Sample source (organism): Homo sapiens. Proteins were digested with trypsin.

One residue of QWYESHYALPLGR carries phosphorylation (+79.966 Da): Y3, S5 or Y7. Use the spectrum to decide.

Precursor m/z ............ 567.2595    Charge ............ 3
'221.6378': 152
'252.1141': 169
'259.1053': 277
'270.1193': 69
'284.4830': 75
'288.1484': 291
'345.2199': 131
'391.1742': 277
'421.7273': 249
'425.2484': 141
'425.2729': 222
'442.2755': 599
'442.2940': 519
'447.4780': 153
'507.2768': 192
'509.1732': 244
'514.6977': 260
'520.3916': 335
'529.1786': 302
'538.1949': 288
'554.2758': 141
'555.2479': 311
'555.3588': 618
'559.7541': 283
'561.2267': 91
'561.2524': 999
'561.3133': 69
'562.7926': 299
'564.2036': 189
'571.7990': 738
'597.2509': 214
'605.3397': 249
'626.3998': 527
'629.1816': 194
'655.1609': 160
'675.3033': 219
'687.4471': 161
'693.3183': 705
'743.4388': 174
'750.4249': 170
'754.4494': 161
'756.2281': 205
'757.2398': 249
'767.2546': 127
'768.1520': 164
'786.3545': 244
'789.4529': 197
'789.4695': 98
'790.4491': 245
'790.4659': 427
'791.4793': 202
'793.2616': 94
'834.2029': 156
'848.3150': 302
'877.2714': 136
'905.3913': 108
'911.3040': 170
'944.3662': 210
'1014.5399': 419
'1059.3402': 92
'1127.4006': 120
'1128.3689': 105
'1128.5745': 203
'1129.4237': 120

Y3 carries the modification: QWY(+79.97)ESHYALPLGR. Y3 accounts for y9²⁺ at 507.2768 and y10²⁺ at 571.7990, which S5 cannot do. The modification must be on Y3, not on Y7, to fit y9²⁺ at 507.2768, y10²⁺ at 571.7990 and b6 at 911.3040.

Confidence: 99%
Fragment assignments: [(345.2199, "y3"), (442.2755, "y4"), (221.6378, "y4²⁺"), (555.3588, "y5"), (626.3998, "y6"), (789.4695, "y7"), (507.2768, "y9²⁺"), (571.7990, "y10²⁺"), (693.3183, "y11²⁺"), (786.3545, "y12²⁺"), (911.3040, "b6"), (425.2484, "y4-NH3"), (562.7926, "y10-H2O²⁺"), (756.2281, "b5-H2O"), (529.1786, "b7-NH3²⁺"), (1127.4006, "b8-H2O"), (1128.3689, "b8-NH3"), (564.2036, "b8-H2O²⁺"), (561.2524, "parent-H2O³⁺")]